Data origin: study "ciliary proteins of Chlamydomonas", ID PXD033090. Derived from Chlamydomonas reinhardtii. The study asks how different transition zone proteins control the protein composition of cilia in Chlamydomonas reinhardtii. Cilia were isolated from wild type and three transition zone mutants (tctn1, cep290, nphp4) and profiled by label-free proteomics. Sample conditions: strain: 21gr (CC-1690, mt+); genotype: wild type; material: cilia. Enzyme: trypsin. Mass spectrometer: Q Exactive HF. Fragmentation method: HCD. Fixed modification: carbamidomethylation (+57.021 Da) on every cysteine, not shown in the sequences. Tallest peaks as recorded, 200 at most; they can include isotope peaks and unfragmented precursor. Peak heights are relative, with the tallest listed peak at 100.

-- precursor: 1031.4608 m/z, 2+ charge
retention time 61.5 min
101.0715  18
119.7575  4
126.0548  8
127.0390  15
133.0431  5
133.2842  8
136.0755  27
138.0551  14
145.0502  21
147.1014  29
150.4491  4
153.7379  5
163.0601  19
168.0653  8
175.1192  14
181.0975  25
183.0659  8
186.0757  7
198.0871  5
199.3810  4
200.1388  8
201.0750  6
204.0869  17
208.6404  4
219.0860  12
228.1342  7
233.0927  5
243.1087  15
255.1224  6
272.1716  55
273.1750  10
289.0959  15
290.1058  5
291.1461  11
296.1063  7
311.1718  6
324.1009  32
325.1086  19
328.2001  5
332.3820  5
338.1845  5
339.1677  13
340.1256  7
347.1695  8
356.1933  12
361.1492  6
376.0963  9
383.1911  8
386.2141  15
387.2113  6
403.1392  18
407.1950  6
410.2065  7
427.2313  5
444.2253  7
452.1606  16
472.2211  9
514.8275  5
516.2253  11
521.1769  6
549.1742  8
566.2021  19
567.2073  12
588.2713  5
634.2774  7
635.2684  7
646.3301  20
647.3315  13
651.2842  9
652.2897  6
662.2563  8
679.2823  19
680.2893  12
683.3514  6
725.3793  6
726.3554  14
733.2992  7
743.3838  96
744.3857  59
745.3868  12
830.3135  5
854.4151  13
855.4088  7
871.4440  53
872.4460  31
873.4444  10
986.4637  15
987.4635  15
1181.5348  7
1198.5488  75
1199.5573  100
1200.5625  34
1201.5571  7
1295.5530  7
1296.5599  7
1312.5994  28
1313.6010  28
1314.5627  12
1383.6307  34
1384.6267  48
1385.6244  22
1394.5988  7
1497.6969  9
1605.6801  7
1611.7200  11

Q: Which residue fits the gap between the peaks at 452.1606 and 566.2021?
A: Peak-to-peak difference 114.0415; matches asparagine (N), residue mass 114.0429.

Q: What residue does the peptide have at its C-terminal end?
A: R = arginine.

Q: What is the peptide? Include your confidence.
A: YCQNIANPDDQPPYNPR
Reliability: high
Close rivals: none close

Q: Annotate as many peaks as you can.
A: y1 175.12; y2 272.17; y3 386.21; y5 646.33; y6 743.38; y7 871.44; y8 986.46; y10 1198.55; y11 1312.60; y12 1383.63; b2 324.10; b3 452.16; b4 566.20; b5 679.28; y6-NH3 726.36; y7-NH3 854.42; y11-NH3 1295.55; b4-NH3 549.17; b5-NH3 662.26; b6-NH3 733.30; a2 296.11; internal-NI-CO 200.14; internal-NI 228.13; internal-QN 243.11; internal-CQ 289.10; internal-QNI 356.19; internal-CQN 403.14; internal-QNIA 427.23; internal-PPYN 472.22; internal-CQNI 516.23; imm(Q) 101.07; imm(C(cam)) 133.04; imm(Y) 136.08; y2 M+1 273.18; b4 M+1 567.21; y5 M+1 647.33; b5 M+1 680.29; y6 M+1 744.39; y6 M+2 745.39; y7 M+1 872.45; y7 M+2 873.44; y8 M+1 987.46; y10 M+1 1199.56; y10 M+2 1200.56; y10 M+3 1201.56; y11-NH3 M+1 1296.56; y11 M+1 1313.60; y12 M+1 1384.63; y12 M+2 1385.62